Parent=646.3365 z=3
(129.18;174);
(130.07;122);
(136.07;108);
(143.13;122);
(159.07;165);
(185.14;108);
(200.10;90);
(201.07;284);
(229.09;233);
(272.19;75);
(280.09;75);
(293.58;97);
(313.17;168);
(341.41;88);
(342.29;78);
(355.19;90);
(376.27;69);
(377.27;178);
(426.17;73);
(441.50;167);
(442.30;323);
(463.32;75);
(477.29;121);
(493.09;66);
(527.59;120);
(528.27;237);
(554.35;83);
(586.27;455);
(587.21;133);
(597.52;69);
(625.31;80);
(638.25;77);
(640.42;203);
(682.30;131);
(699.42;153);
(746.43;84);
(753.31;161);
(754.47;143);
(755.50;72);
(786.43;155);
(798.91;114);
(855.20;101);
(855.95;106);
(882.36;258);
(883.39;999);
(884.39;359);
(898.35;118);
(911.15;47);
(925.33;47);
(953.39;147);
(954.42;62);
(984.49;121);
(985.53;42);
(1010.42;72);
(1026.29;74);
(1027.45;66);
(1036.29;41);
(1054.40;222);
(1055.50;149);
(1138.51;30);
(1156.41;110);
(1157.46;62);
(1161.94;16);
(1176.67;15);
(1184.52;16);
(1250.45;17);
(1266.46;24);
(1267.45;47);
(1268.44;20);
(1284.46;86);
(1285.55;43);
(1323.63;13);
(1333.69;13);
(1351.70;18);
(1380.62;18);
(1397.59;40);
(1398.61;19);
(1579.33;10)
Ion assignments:
mz,ion
376.27,y4
586.27,y6 +PL
293.58,y6^2
699.42,y7 +L
786.43,y8 +S
883.39,y9 +P
984.49,y10 +T
1184.52,y12 +EA
798.91,y16^2
855.20,y18^2 +GG
143.13,b3^2 +ARG
625.31,b6 +GWP
313.17,b6^2
682.30,b7 +G
753.31,b8 +A
377.27,b8^2
882.36,b9 +E
953.39,b10 +A
477.29,b10^2
1054.40,b11 +T
527.59,b11^2
1351.70,b14 +PSL
200.10,a2
528.27,b5 or y11^2
640.42,p-H2O^3
159.07,Imm-W
587.21,y6 M+1
884.39,y9 M+1
954.42,b10 M+1
985.53,y10 M+1
Candidate: ARGGWPGAEATPSLPLGGSR
Confidence in the match: 0.99
Molecular formula: C84H133N27O26
Error: -2.0 ppm
Intensity explained: 57%
Bonds covered: 13 of 19
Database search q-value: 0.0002
Source protein: Transcription factor BTF3 (Btf3, Q64152)
Organism: Mus musculus

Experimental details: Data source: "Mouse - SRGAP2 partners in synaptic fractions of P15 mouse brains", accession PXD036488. Origin (species): Mus musculus. Recorded for this sample: strain: Swiss; material: brain synaptic membrane fraction; time: postnatal day 15; extract: co-immunoprecipitation, on-bead tryptic digest. Peptides were produced with trypsin as the protease. Precursors were fragmented using HCD; instrument: Orbitrap Fusion. Fragment tolerance: 0.5 m/z.